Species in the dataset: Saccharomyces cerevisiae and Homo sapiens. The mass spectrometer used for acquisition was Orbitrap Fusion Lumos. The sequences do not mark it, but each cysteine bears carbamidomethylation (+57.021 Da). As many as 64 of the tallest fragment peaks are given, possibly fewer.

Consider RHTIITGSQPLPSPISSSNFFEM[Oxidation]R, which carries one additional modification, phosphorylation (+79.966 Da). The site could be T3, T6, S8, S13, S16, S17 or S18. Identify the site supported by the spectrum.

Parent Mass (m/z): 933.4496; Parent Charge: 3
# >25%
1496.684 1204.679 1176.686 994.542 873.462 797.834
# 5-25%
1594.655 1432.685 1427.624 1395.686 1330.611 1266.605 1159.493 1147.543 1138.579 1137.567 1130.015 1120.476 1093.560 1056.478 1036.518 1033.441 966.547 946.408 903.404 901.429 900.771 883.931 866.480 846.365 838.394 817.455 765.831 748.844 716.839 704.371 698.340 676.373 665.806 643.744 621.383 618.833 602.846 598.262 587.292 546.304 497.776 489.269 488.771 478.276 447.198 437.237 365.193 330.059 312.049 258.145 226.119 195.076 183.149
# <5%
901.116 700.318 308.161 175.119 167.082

The modification resides on S13; written in full, RHTIITGSQPLPS[Phospho]PISSSNFFEM[Oxidation]R. The evidence from y11++ at 665.806, y9 at 1120.476 and y11 at 1330.611 fits S13 and not S16. The evidence from y8 at 1033.441, y9 at 1120.476 and y11 at 1330.611 fits S13 and not S17. For y13++ at 797.834, b9 at 994.542 and b11 at 1204.679, S13 gives a match and placement on S8 gives none.

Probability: 99%
Fragment ions:
175.119: y1
598.262: y4
946.408: y7
1033.441: y8
1120.476: y9
1330.611: y11
665.806: y11++
1594.655: y13
797.834: y13++
621.383: b5
866.480: b8
994.542: b9
497.776: b9++
546.304: b10++
1204.679: b11
602.846: b11++
1056.478: y9-CH4SO
1266.605: y11-CH4SO
700.318: y12-H3PO4++
1496.684: y13-H3PO4
748.844: y13-H3PO4++
765.831: y13-CH4SO++
488.771: b9-H2O++
966.547: a9
1176.686: a11
226.119: int QP
489.269: b9-H2O++ M+1